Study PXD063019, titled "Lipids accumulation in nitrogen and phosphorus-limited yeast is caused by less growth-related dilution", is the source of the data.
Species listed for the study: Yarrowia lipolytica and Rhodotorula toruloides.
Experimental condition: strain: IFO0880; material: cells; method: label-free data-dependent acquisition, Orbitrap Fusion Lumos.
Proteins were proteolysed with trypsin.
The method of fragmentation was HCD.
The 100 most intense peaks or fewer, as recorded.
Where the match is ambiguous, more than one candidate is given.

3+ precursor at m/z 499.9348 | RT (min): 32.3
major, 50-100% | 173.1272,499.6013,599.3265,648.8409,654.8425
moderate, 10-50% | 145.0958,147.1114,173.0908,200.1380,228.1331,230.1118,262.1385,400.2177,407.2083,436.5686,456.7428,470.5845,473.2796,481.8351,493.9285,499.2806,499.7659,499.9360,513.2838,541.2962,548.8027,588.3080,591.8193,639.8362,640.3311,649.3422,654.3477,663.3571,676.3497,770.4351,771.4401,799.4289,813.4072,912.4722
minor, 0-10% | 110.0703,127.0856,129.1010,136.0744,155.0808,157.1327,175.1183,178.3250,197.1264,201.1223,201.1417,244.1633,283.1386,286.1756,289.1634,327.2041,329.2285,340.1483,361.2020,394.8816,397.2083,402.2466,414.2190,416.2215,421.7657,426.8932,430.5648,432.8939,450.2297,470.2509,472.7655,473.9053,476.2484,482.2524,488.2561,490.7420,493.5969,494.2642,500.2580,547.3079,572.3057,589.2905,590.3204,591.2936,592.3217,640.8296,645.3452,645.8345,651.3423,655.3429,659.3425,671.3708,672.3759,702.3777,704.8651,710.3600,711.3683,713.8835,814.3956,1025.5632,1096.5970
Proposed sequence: ATQTAIVHESVVDK, 99%
Chemical formula: C64H108N18O23 | Theoretical neutral mass: 1496.7835 Da | Error: -0.6 ppm | Bond coverage: 11 of 13 | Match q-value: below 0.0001 | Measured neutral mass: 1496.783 Da | Specificity: one end was not made by the enzyme
Annotation: y11++ 599.33, y12-NH3++ 654.84, y12-H2O++ 654.35, y7+ 813.41, precursor-H2O+++ 493.93, a2+ 145.10, precursor+++ 499.94, y12++ 663.36, y10++ 548.80, b2+ 173.09, y8+ 912.47, y8++ 456.74, y7++ 407.21, y2+ 262.14, y6+ 676.35, internal-TQ 230.11, y9++ 513.28, y1+ 147.11, immonium H 110.07, y1-H2O+ 129.10, y13++ 713.88, y9+ 1025.56, y10+ 1096.60, b3-H2O+ 283.14, internal-TAI 286.18, y5+ 547.31, b2-H2O+ 155.08, y11-H2O++ 590.32, precursor-H2O+++ M+1 494.26, y13-H2O++ 704.87, b9++ 476.25, y12-NH3++ M+1 655.34